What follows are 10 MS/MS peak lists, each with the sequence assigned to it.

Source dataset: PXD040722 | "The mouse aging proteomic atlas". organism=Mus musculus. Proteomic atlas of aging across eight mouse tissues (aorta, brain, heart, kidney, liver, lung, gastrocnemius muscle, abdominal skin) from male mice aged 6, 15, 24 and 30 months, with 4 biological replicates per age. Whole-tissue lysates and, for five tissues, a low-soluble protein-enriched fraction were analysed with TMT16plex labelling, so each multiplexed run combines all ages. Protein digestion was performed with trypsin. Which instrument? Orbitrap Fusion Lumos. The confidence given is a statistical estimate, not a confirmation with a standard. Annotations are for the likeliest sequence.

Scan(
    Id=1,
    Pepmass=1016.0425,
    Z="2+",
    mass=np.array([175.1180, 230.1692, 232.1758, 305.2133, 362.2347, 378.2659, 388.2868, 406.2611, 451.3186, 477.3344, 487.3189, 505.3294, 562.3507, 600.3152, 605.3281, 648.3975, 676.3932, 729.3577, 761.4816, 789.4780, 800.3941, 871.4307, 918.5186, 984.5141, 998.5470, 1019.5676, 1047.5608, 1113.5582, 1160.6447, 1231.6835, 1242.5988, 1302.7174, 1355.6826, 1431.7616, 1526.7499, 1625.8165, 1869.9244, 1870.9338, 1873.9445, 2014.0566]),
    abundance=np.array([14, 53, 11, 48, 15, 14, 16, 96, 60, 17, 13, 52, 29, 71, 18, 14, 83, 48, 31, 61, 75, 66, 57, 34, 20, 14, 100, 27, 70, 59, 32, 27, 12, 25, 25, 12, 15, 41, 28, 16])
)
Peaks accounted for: 451.3186: y(1); 600.3152: y(2); 729.3577: y(3); 800.3941: y(4); 871.4307: y(5); 984.5141: y(6); 1113.5582: y(7); 1242.5988: y(8); 1355.6826: y(9); 1526.7499: y(11); 1625.8165: y(12); 406.2611: b(1); 505.3294: b(2); 562.3507: b(3); 676.3932: b(4); 789.4780: b(5); 918.5186: b(6); 1047.5608: b(7); 1160.6447: b(8); 1231.6835: b(9); 1302.7174: b(10); 1431.7616: b(11); 487.3189: b(2)-H2O; 378.2659: a(1); 477.3344: a(2); 648.3975: a(4); 761.4816: a(5); 1019.5676: a(7); 305.2133: whole tag
Candidate peptides:
- [+304.2071]-TVGNIEELAAEC[+45.9877]K[+304.2071], good, 90%
Protein match: Dehydrogenase/reductase SDR family member 11 (Dhrs11, Q3U0B3)

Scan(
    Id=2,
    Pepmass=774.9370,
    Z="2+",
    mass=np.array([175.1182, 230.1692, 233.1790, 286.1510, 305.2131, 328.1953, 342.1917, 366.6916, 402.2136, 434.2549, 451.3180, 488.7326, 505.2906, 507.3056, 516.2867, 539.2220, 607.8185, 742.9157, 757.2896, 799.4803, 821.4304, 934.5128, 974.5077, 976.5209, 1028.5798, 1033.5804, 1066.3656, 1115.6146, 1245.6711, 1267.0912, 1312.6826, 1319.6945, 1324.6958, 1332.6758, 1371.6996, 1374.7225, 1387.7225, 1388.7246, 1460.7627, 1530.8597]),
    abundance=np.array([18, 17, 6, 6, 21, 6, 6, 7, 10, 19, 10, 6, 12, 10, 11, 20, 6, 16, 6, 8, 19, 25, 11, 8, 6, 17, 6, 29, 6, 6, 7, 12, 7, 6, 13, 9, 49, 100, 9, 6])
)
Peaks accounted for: 175.1182: y(1); 516.2867: y(4); 799.4803: y(7); 1028.5798: y(9); 1115.6146: y(10); 434.2549: b(1); 821.4304: b(5); 934.5128: b(6); 1033.5804: b(7); 286.1510: y(2)-NH3; 305.2131: whole tag
Candidate peptides:
- [TMTpro]-ESQTALVVNQR, firm, 99%
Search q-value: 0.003 | Protein match: Transmembrane protein 100 (Tmem100, Q9CQG9)

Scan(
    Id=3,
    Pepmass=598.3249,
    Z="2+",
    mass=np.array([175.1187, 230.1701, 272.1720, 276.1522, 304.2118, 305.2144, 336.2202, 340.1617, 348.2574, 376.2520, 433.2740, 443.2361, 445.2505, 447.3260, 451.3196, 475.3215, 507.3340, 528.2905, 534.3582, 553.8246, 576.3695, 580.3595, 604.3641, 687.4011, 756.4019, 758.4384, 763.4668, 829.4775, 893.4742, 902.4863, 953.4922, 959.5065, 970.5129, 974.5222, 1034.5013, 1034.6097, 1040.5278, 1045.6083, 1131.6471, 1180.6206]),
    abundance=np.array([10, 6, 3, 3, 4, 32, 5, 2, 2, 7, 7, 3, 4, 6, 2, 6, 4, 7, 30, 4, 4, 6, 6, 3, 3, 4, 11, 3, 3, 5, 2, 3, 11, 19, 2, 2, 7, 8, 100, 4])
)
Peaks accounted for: 175.1187: y(1); 445.2505: y(4); 376.2520: b(1); 475.3215: b(2); 604.3641: b(3); 893.4742: b(6); 528.2905: y(5)-CH4SO; 756.4019: y(7)-CH4SO; 687.4011: b(4)-CH4SO; 758.4384: b(5)-CH4SO; 829.4775: b(6)-CH4SO; 348.2574: a(1); 447.3260: a(2); 576.3695: a(3); 305.2144: whole tag
Candidate peptides:
- [TMTpro]-AVEM[Oxidation]AAQR, good, 90%
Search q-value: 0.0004 | Protein match: Glycerol-3-phosphate phosphatase (Pgp, Q8CHP8)

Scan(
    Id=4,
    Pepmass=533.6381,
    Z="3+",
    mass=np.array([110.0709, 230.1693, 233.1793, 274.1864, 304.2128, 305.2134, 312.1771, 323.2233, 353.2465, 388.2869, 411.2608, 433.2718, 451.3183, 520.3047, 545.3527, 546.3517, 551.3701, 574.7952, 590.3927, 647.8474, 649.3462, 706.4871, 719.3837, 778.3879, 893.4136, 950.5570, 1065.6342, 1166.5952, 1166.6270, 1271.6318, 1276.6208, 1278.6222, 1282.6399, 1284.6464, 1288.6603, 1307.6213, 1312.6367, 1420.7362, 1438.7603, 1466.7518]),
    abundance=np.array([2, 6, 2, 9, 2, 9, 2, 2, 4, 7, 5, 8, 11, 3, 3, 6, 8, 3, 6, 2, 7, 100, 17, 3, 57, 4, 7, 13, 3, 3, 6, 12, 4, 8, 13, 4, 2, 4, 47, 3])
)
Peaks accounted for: 451.3183: y(1); 304.2128: y(2) 2+; 706.4871: y(3); 411.2608: y(4) 2+; 950.5570: y(5); 1166.6270: y(7); 433.2718: b(1); 520.3047: b(2); 649.3462: b(3); 778.3879: b(4); 893.4136: b(5); 574.7952: b(7) 2+; 590.3927: y(2)-NH3; 305.2134: whole tag
Candidate peptides:
- [TMTpro]-QSEEDVRK[TMTpro], firm, 99%
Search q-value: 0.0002 | Protein match: NEDD8 ultimate buster 1 (Nub1, P54729)

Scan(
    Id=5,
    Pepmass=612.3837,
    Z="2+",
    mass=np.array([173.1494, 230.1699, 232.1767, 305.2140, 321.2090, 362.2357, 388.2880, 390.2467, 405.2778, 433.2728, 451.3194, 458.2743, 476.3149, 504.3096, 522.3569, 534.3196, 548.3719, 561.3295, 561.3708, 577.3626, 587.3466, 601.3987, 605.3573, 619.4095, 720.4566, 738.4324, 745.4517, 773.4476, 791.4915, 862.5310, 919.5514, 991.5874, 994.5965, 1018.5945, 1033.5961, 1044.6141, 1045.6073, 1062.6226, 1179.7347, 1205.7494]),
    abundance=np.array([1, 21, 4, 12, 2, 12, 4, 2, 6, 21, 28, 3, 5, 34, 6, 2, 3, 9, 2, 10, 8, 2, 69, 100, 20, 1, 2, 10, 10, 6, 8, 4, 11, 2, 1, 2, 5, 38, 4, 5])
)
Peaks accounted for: 451.3194: y(1); 522.3569: y(2); 619.4095: y(3); 720.4566: y(4); 791.4915: y(5); 862.5310: y(6); 362.2357: b(1); 433.2728: b(2); 504.3096: b(3); 605.3573: b(4); 773.4476: b(6); 601.3987: y(3)-H2O; 587.3466: b(4)-H2O; 405.2778: a(2); 476.3149: a(3); 577.3626: a(4); 745.4517: a(6); 305.2140: whole tag
Candidate peptides:
- [TMTpro]-GAATPAK[TMTpro], firm, 99%
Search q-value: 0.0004 | Protein match: Nucleolin (Ncl, P09405)

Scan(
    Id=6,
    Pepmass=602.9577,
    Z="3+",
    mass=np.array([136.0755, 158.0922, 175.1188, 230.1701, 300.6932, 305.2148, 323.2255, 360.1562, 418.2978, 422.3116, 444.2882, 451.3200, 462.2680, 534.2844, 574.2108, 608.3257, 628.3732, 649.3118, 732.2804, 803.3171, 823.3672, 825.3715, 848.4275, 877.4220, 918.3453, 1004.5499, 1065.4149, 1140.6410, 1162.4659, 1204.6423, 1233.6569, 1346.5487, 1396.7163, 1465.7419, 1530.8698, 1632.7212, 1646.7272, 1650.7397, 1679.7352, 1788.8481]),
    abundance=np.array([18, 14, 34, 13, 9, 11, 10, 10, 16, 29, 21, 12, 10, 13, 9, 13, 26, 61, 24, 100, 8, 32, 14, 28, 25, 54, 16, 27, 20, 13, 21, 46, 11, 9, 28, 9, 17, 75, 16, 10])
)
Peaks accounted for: 175.1188: y(1); 574.2108: y(4); 732.2804: y(6); 803.3171: y(7); 918.3453: y(8); 1065.4149: y(9); 1162.4659: y(10); 1346.5487: y(12); 1004.5499: b(6); 1233.6569: b(9); 1396.7163: b(10); 158.0922: y(1)-NH3; 628.3732: b(3)-NH3; 608.3257: b(9)-H2O 2+; 1465.7419: b(11)-H2O; 360.1562: internal PFD; 136.0755: imm(Y); 305.2148: whole tag
Candidate peptides:
- [+304.2071]-RPSPFDAGTYSC[+45.9877]R, good, 90%
Protein match: Myosin-binding protein C, fast-type (Mybpc2, Q5XKE0)

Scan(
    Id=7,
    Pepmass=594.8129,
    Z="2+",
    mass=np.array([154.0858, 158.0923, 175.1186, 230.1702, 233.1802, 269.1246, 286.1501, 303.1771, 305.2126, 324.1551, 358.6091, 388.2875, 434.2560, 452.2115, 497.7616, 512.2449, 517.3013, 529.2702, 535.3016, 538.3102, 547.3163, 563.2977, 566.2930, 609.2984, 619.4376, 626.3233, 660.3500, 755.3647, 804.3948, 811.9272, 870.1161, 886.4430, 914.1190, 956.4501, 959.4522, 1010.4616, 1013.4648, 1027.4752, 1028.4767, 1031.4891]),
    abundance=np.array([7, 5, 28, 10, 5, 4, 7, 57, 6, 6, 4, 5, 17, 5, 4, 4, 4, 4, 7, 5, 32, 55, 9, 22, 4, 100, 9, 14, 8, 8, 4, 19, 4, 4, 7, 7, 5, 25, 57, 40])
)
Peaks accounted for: 175.1186: y(1); 303.1771: y(2); 529.2702: y(4); 626.3233: y(5); 755.3647: y(6); 434.2560: b(1); 563.2977: b(2); 660.3500: b(3); 886.4430: b(5); 158.0923: y(1)-NH3; 286.1501: y(2)-NH3; 512.2449: y(4)-NH3; 609.2984: y(5)-NH3; 535.3016: a(2); 324.1551: internal EPP; 452.2115: internal PPEQ; 305.2126: whole tag
Candidate peptides:
- [TMTpro]-EEPPEQR, firm, 99%
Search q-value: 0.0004 | Protein match: PITH domain-containing protein 1 (Pithd1, Q8BWR2)

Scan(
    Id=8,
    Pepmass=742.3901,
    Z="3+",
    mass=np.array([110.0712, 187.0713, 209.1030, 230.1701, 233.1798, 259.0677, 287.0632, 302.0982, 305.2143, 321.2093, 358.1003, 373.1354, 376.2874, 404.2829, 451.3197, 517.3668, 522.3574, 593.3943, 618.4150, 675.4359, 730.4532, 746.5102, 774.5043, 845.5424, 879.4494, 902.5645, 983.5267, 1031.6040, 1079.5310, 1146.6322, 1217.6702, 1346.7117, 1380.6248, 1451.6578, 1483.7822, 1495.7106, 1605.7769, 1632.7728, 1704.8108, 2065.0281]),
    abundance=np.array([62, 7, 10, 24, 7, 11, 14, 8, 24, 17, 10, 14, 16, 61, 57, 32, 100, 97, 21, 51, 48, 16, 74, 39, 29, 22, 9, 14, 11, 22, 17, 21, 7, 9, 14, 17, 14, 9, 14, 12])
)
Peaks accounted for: 451.3197: y(1); 522.3574: y(2); 593.3943: y(3); 730.4532: y(4); 879.4494: y(5); 1079.5310: y(7); 1380.6248: y(10); 1451.6578: y(11); 404.2829: b(1); 517.3668: b(2); 618.4150: b(3); 675.4359: b(4); 774.5043: b(5); 845.5424: b(6); 902.5645: b(7); 1031.6040: b(8); 1146.6322: b(9); 1217.6702: b(10); 1346.7117: b(11); 1495.7106: b(12); 1632.7728: b(13); 376.2874: a(1); 746.5102: a(5); 187.0713: internal GE; 209.1030: internal HA; 259.0677: internal C[+45.9877]H-CO; 287.0632: internal C[+45.9877]H; 302.0982: internal GED; 358.1003: internal C[+45.9877]HA; 373.1354: internal AGED; 110.0712: imm(H); 305.2143: whole tag
Candidate peptides:
- [+304.2071]-VLTGVAGEDAEC[+45.9877]HAAK[+304.2071], good, 90%
Protein match: Importin-7 (Ipo7, Q9EPL8)

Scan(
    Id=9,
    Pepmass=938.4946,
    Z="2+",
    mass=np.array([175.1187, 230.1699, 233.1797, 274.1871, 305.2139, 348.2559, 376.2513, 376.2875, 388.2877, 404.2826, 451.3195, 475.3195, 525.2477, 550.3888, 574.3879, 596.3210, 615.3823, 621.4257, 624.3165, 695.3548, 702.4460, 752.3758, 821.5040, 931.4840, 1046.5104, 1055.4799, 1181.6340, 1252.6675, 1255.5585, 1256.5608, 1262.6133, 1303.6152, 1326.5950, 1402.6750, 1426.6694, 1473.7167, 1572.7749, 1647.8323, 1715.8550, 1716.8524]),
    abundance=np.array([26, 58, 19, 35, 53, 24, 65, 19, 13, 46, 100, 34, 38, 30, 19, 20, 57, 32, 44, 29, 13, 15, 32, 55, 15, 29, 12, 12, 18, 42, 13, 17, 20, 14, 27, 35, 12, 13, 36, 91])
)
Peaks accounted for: 451.3195: y(1); 550.3888: y(2); 621.4257: y(3); 821.5040: y(5); 1181.6340: y(9); 1252.6675: y(10); 376.2513: b(1); 525.2477: b(2); 624.3165: b(3); 695.3548: b(4); 752.3758: b(5); 1055.4799: b(8); 1255.5585: b(10); 1326.5950: b(11); 348.2559: a(1); 596.3210: a(3); 305.2139: whole tag
Candidate peptides:
- [+304.2071]-AC[+45.9877]VAGTSDAEAVK[+304.2071], good, 90%

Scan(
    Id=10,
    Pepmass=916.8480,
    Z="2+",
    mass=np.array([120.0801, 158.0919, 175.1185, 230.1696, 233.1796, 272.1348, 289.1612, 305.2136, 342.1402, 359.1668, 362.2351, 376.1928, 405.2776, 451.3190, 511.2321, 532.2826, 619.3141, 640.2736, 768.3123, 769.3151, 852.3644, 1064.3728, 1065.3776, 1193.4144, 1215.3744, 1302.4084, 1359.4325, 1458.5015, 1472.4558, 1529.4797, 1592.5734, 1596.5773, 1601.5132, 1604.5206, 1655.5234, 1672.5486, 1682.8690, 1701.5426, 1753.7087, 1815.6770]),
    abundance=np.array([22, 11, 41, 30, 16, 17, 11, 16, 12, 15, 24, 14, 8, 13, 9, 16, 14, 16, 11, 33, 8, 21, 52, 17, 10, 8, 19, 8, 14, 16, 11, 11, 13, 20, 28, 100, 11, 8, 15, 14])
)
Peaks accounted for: 175.1185: y(1); 289.1612: y(2); 376.1928: y(3); 532.2826: y(5); 619.3141: y(6); 768.3123: y(7); 1064.3728: y(9); 1193.4144: y(10); 362.2351: b(1); 511.2321: b(2); 640.2736: b(3); 769.3151: b(4); 1065.3776: b(6); 158.0919: y(1)-NH3; 272.1348: y(2)-NH3; 359.1668: y(3)-NH3; 120.0801: imm(F); 305.2136: whole tag
Candidate peptides:
- [+304.2071]-GC[+45.9877]EEC[+45.9877]FC[+45.9877]SGVSNR, good, 90%
Protein match: Laminin subunit alpha-2 (Lama2, Q60675)